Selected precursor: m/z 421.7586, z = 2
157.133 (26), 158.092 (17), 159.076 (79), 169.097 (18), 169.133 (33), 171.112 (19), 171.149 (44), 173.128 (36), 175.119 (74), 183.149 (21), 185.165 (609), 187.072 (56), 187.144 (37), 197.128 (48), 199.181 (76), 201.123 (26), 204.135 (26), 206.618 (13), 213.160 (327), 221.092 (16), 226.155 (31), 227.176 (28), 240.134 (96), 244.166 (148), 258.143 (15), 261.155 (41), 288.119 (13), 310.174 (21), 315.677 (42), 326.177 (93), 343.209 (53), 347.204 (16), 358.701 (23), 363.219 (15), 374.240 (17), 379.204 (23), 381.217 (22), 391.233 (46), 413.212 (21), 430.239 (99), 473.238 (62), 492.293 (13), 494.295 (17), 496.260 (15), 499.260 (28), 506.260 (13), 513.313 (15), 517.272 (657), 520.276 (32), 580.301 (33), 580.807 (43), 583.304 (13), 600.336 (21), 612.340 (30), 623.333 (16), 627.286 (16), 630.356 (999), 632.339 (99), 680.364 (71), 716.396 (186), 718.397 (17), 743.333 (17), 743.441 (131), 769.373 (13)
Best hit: VLISSPAR 99%
Bonds covered: 6 of 7
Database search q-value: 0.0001
From protein: Uncharacterized RNA methyltransferase aq_257 (aq_257, O66617)
Protein positions: 58-65
Neutral mass: 841.503 Da
Order not fixed by the main ion series: P6-A7
Peak annotations:
158.092	y_1-NH3
169.097	int PA
173.128	int IS-CO
175.119	y_1
185.165	a_2
199.181	int LI-CO
201.123	int IS
206.618	y_4-H2O^2
213.160	b_2
227.176	int LI
343.209	y_3
363.219	y_7-H2O^2
413.212	y_4-NH3
430.239	y_4
499.260	y_5-H2O
517.272	y_5
612.340	y_6-H2O
630.356	y_6
743.441	y_7

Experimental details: Taxonomy: Aquifex aeolicus. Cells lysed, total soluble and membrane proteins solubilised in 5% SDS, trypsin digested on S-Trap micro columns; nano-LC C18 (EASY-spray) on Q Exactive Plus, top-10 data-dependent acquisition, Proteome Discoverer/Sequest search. Sample conditions: strain: VF5; material: cells; medium: SME mineral medium with thiosulfate under H2/CO2; time: late exponential phase; extract: total protein extract (5% SDS), S-Trap digestion. The protein sample was treated with trypsin for digestion. Fragmentation technique: HCD.